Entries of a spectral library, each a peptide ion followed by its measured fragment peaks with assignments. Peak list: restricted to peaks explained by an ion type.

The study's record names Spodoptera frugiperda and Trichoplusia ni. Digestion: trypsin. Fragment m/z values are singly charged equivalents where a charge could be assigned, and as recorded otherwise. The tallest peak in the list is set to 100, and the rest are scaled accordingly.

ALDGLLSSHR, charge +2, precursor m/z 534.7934
157.134, 100 a2
884.457, 74 y8
599.325, 65 y5
486.242, 51 y4
769.430, 49 y7
175.119, 43 y1
185.128, 31 b2
286.138, 28 int. LDG
357.175, 16 b4
110.072, 13 immonium H
712.409, 10 y6
399.214, 10 y3
300.158, 7 b3
Match probability: 99%

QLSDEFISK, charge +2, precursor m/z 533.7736
234.145, 100 y2
129.102, 92 y1-H2O
147.113, 56 y1
120.081, 42 immonium F
214.155, 42 a2
332.108, 39 int. SDE
702.308, 39 b6-H2O
130.086, 37 y1-NH3
555.238, 36 b5-H2O
825.397, 35 y7
479.177, 28 int. SDEF
347.228, 27 y3
203.066, 26 int. SD
245.076, 24 int. DE
216.134, 24 y2-H2O
494.298, 20 y4
623.339, 20 y5
426.197, 18 b4-H2O
224.139, 18 b2-H2O
225.123, 17 b2-NH3
277.118, 15 int. EF
738.366, 14 y6
392.144, 12 int. DEF
175.072, 9 int. SD-CO
427.183, 9 b4-NH3
605.327, 9 y5-H2O
815.393, 8 b7-H2O
201.123, 8 int. LS
242.149, 8 b2
312.154, 7 b3-NH3
Match probability: 99%

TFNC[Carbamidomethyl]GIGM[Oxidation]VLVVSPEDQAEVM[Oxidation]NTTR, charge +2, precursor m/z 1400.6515
1429.655, 100 y13-CH4SO
1528.722, 66 y14-CH4SO
1493.657, 66 y13
1342.622, 66 y12-CH4SO
1406.619, 40 y12
1592.720, 38 y14
1001.500, 32 y9-CH4SO
1627.796, 29 y15-CH4SO
1691.784, 26 y15
1065.499, 21 y9
175.119, 18 y1
1741.875, 18 y16-CH4SO M+1
638.292, 17 y5
491.258, 15 y4
275.080, 15 int. NC[Carbamidomethyl]
332.102, 14 int. NC[Carbamidomethyl]G
1740.882, 12 y16-CH4SO
673.363, 12 y6-CH4SO
304.132, 12 int. GM[Oxidation]V
574.296, 11 y5-CH4SO
737.360, 11 y6
732.309, 11 b7-H2O
665.308, 10 a6
802.404, 10 y7-CH4SO
979.405, 10 b9-NH3
249.123, 9 b2
331.141, 9 int. C[Carbamidomethyl]GI
276.166, 9 y2
2043.995, 9 y19-CH4SO
205.064, 9 int. GM[Oxidation]
880.342, 8 b8-NH3
996.430, 8 b9
1091.495, 8 b10-H2O
1839.933, 7 y17-CH4SO
562.208, 7 b5-H2O
866.406, 7 y7
523.197, 7 b4
474.236, 7 y4-NH3
377.214, 7 y3
580.214, 7 b5
1045.515, 7 b10-CH4SO
693.298, 6 b6
445.184, 6 int. NC[Carbamidomethyl]GI
221.128, 6 a2
1109.514, 6 b10
363.167, 6 b3
417.214, 6 int. IGM[Oxidation]V
1804.891, 6 y16
259.140, 6 y2-NH3
937.436, 6 y8
Match probability: 99%

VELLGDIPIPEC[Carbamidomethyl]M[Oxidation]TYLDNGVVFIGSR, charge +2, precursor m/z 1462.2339
1909.910, 100 y17-CH4SO
342.202, 93 b3
2120.046, 77 y19-CH4SO
229.118, 70 b2
948.529, 70 y9
627.336, 69 b6
579.325, 68 y5
319.172, 66 y3
399.225, 63 int. LLGD
286.140, 43 int. LGD
1063.555, 37 y10
678.393, 33 y6
183.150, 25 int. IP-CO
1339.706, 25 y12
432.257, 22 y4
175.119, 20 y1
1973.910, 18 y17
455.288, 18 b4
227.176, 17 int. LL
834.485, 16 y8
211.145, 16 int. IP
609.328, 15 b6-H2O
387.133, 14 int. PEC[Carbamidomethyl]
837.467, 13 b8
201.123, 12 a2
740.412, 11 b7
227.103, 11 int. PE
262.151, 10 y2
338.207, 10 int. ELL-H2O
512.310, 10 b5
1440.756, 9 y13
599.340, 9 a6
356.218, 8 int. ELL
427.293, 8 a4
439.255, 8 int. DIPI
243.134, 8 int. EL
712.425, 8 a7
1683.829, 7 b15-CH4SO
120.081, 5 immonium F
484.315, 5 a5
199.181, 4 int. LL-CO
Match probability: 99%